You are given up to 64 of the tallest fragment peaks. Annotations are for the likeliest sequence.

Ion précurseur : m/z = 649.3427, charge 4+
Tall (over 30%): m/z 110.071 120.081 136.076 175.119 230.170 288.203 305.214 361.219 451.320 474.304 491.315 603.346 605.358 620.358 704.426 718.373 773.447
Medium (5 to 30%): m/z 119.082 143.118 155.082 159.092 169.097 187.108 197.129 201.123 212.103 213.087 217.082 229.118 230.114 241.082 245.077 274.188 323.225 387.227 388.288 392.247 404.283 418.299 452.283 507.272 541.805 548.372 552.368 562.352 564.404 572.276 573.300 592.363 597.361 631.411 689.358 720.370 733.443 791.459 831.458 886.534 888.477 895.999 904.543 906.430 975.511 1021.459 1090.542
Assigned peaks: [(175.119, "y_1 +R"), (274.188, "y_2 +V"), (361.219, "y_3 +S"), (474.304, "y_4 +L"), (603.346, "y_5 +E"), (718.373, "y_6 +D"), (831.458, "y_7 +L"), (888.477, "y_8 +G"), (975.511, "y_9 +S"), (1090.542, "y_10 +D"), (392.247, "b_1 +(tmtpro)-S"), (491.315, "b_2 +V"), (605.358, "b_3 +N"), (704.426, "b_4 +V"), (791.459, "b_5 +S"), (904.543, "b_6 +L"), (773.447, "b_5-H2O"), (886.534, "b_6-H2O"), (305.214, "intact tag")]
Interpretation: (tmtpro)-SVNVSLTQEELDSGLDELSVR (prob. 99%)
Modifications: a TMTpro tag on the N-terminus; Formula: C103[13C]7H185N27[15N]2O42; Monoisotopic mass: 2593.3407 Da; Mass error: +0.4 ppm; Bonds covered: 16 of 20; Source protein: PALM2-AKAP2 fusion protein (PALM2AKAP2, Q9Y2D5); Location: 692-712; Organism: Homo sapiens; Neutral mass: 2593.342 Da; Order taken from the database: T7-L11

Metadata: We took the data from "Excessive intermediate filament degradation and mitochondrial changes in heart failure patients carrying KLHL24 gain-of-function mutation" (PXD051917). Taxonomy: Homo sapiens. Cardiomyocytes were lysed in SDS, reduced, alkylated, digested with trypsin, labelled with TMTpro, pooled and split into 20 high-pH fractions. FFPE heart tissue was digested label-free. Both were run on nanoLC C18 with Orbitrap Exploris 480 DDA. Protease: trypsin. Instrument = Orbitrap Exploris 480; fragmentation = HCD.